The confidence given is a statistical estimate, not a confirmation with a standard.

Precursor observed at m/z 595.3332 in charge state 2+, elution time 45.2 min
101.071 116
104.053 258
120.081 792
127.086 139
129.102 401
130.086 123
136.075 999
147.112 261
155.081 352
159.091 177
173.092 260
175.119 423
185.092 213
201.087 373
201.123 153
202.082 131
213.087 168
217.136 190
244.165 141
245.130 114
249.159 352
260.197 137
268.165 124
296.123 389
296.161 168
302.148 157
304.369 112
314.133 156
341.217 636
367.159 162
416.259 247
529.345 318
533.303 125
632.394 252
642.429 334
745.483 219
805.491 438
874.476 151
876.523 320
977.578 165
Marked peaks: y_1 (175.119) | y_4 (416.259) | y_5 (529.345) | y_6 (642.429) | y_7 (805.491) | y_8 (876.523) | y_9 (977.578) | b_2 (213.087) | b_3 (314.133) | b_3-H2O (296.123) | b_4-H2O (367.159) | a_2 (185.092) | internal TA-H2O (155.081) | internal TA (173.092) | imm Y (136.075)
Best hit: DPTAYILGIAR 0.99
Chemical formula: C54H88N14O16 | Explained intensity: 46% | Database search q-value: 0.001 | Residues whose order the peaks leave open: D1-P2, G8-A10

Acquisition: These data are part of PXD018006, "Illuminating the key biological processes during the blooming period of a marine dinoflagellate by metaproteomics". Sampled organism(s): Prorocentrum donghaiense. Trypsin digestion, Strata-X C18 desalting, high-pH reversed-phase fractionation into 10 fractions, each analysed twice by nano-LC-MS/MS on a Q Exactive HF, data-dependent top-30 acquisition, label-free. The sample: material: cells (field phytoplankton); setting: coastal sea, dinoflagellate bloom area; extract: tryptic peptides, high-pH reversed-phase fraction. The peptides come from proteins digested with trypsin. For these measurements the instrument was Q Exactive HF and fragmentation was done by HCD.